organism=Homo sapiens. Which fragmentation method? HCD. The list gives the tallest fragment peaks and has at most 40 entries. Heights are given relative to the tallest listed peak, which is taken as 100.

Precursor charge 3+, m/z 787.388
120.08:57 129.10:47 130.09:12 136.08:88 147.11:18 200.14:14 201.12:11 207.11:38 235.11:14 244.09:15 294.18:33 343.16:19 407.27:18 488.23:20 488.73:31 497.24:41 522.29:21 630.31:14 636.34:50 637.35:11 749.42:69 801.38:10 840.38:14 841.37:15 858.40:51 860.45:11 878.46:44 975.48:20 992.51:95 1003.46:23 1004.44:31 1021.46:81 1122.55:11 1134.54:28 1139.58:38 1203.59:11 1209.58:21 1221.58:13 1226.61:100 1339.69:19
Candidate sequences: {"AKVDTDGNGYISFNELNDLFK": "99%"}
Modifications: none; Intensity explained: 91%; From protein: Plastin-2 (LCP1, P13796); Protein positions: 19-39; Neutral mass: 2359.142 Da
Peak annotations:
120.08 → Imm-F
129.10 → y1-H2O
130.09 → y1-NH3
136.08 → Imm-Y
147.11 → y1
200.14 → b2
201.12 → internal IS
207.11 → internal SF-CO
235.11 → internal SF
244.09 → internal NE
294.18 → y2
343.16 → internal LND
407.27 → y3
522.29 → y4
630.31 → b6
636.34 → y5
749.42 → y6
801.38 → b8
840.38 → b9-H2O
841.37 → b9-NH3
858.40 → b9
860.45 → y7-H2O
878.46 → y7
975.48 → y8-NH3
992.51 → y8
1003.46 → b10-H2O
1004.44 → b10-NH3
1021.46 → b10
1122.55 → y9-NH3
1134.54 → b11
1139.58 → y9
1209.58 → y10-NH3
1221.58 → b12
1226.61 → y10
1339.69 → y11